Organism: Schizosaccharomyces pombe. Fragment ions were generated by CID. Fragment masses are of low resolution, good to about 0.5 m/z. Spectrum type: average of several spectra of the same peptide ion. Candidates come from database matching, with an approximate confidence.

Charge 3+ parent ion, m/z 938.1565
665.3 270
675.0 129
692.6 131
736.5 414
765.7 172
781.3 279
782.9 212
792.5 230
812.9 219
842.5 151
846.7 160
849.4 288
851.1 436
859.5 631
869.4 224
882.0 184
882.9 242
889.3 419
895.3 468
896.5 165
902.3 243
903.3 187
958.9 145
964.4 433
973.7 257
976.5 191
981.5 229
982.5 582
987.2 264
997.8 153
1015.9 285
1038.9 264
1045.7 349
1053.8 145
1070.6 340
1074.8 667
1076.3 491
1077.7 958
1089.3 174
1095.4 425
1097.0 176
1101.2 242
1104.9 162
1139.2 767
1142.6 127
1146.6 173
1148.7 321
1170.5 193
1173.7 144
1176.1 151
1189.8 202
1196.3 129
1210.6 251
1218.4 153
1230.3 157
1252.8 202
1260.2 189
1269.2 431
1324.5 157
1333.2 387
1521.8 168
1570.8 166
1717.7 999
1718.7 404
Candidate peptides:
- M(ox)GIHDVLLSIPVGSSTINLLAFNGAQE, probability 90%
Modified residues: oxidation on M1 | Elemental formula: C124H202N32O40S | Monoisotopic mass: 2811.4477 Da | Protein's organism: Schizosaccharomyces pombe
Fragment matches: 665.3 -> y6; 736.5 -> y7; 849.4 -> y8; 1076.3 -> y10; 1521.8 -> y15; 1717.7 -> y17; 895.3 -> b8; 1095.4 -> b10; 675.0 -> b13++; 812.9 -> b16++; 869.4 -> b17++; 1038.9 -> b20++; 1074.8 -> b21++; 1269.2 -> b25++; 964.4 -> b9-H2O; 1139.2 -> b22-H2O++; 1196.3 -> b23-H2O++; 1260.2 -> b25-H2O++; 982.5 -> b9 or b19++; 1333.2 -> y26++ or b26++; 1718.7 -> y17 M+1